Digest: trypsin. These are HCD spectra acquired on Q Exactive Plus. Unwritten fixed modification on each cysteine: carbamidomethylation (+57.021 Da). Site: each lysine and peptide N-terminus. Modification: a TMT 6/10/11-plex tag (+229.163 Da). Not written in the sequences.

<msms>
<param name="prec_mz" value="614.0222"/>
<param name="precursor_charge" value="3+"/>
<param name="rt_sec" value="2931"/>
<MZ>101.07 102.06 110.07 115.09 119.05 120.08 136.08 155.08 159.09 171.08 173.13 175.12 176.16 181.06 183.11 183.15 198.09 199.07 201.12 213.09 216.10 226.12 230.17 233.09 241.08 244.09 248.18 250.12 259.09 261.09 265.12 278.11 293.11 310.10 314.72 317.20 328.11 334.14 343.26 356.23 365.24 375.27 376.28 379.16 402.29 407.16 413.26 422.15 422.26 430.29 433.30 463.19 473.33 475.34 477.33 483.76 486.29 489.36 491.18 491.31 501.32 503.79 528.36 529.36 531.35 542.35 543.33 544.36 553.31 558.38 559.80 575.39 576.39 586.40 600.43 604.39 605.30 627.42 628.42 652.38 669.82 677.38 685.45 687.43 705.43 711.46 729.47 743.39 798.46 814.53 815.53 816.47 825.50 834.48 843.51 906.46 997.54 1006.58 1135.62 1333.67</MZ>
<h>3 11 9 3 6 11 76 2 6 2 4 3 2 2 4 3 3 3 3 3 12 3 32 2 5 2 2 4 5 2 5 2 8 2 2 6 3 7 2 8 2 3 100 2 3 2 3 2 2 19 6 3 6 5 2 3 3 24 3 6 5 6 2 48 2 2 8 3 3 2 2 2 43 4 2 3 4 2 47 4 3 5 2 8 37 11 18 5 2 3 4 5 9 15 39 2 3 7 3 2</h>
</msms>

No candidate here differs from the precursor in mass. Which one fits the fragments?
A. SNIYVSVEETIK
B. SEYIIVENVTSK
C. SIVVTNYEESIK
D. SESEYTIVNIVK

C
Matched b and y ions by option: 3 for A, 2 for B, 14 for C and 3 for D.

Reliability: near certain
Ion assignments: 376.28 y1; 136.08 imm Y; 529.36 b3; 628.42 b4; 576.39 y3; 843.51 b6; 705.43 y4; 230.17 intact tag; 489.36 y2; 430.29 b2; 729.47 b5; 834.48 y5; 216.10 int TN; 711.46 b5-H2O; 102.06 imm E; 825.50 b6-H2O; 687.43 y4-H2O; 293.11 int YE; 1006.58 b7; 317.20 b1; 241.08 int EE-H2O; 259.09 int EE; 265.12 int YE-CO; 816.47 y5-H2O; 183.11 int VT-H2O; 250.12 int NY-CO; 173.13 int VT-CO; 198.09 int TN-H2O; 997.54 y6; 201.12 int VT; 402.29 a2; 1135.62 b8; 407.16 int NYE; 278.11 int NY; 600.43 a4; 379.16 int TNY; 422.15 int YEE; 558.38 y3-H2O